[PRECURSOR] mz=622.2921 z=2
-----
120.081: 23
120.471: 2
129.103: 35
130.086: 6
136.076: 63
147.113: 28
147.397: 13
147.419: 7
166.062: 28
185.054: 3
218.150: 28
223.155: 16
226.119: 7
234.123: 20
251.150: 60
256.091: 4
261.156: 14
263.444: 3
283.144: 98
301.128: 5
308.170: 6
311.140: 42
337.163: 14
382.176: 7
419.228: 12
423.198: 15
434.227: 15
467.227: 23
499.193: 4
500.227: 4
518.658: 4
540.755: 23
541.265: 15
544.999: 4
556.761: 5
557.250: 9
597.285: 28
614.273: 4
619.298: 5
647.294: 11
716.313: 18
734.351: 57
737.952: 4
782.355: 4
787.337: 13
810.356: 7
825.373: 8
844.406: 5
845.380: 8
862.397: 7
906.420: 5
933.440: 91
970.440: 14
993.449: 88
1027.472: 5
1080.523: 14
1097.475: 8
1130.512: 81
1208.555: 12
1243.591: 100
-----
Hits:
- YFAQHYSEAK 99%
Chemical formula: C58H78N14O17
Theoretical neutral mass: 1242.5669 Da
Precursor mass error: +2.2 ppm
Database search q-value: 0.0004
Protein match: Hsp70-binding protein 1 (LOC113495605, A0A7E5VPK9)
Residues: 248-257
Taxon: Trichoplusia ni
Observed mass: 1242.570 Da
Stretches of unproven order: S7-E8
Fragment matches: {"y1+": 147.113, "y2+": 218.150, "y4+": 434.227, "y5+": 597.285, "y6+": 734.351, "y7+": 862.397, "y8+": 933.440, "y8++": 467.227, "y9+": 1080.523, "y9++": 540.755, "b2+": 311.140, "b3+": 382.176, "b5+": 647.294, "b6+": 810.356, "b9+": 1097.475, "y1-H2O+": 129.103, "y1-NH3+": 130.086, "y7-H2O+": 844.406, "y7-NH3+": 845.380, "y7-NH3++": 423.198, "a2+": 283.144, "a5+": 619.298, "internal HY": 301.128, "internal AQH": 337.163, "internal AQHY": 500.227, "F immonium": 120.081, "Y immonium": 136.076}

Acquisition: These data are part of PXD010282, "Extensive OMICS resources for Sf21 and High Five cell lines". Organisms in this study: Spodoptera frugiperda and Trichoplusia ni. The sample: strain: High Five; material: cells; extract: tryptic peptides, high pH reversed-phase prefractionated; method: MaxQuant Andromeda peak list, HCD FTMS. Proteins were cut into peptides with trypsin. The peak lists were processed by MaxQuant, which moves fragments of known charge to their 1+ m/z.